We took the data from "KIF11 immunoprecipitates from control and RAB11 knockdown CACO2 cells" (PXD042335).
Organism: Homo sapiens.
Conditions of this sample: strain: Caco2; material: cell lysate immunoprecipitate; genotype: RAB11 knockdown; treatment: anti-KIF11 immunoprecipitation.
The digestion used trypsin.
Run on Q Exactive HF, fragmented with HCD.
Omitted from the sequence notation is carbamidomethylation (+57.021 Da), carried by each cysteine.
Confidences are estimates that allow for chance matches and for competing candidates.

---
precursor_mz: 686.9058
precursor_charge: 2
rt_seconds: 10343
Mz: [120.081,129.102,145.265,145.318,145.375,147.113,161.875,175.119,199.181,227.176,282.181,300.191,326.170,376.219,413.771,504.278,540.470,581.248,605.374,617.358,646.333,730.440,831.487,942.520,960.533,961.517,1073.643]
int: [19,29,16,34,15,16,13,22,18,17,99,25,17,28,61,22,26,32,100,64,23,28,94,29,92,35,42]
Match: VSLLETLLQTQK
Confidence: almost certain
Modified residues: none
Molecular formula: C61H109N15O20
Theoretical neutral mass: 1371.7973 Da
Precursor error: -0.2 ppm
Share of listed intensity explained: 55%
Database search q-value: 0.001
Species: Homo sapiens
Annotated peaks: 129.102: y1-H2O | 147.113: y1 | 199.181: internal-LL-CO | 227.176: internal-LL | 282.181: b3-H2O | 300.191: b3 | 376.219: y3 | 504.278: y4 | 617.358: y5 | 730.440: y6 | 831.487: y7 | 942.520: y8-H2O | 960.533: y8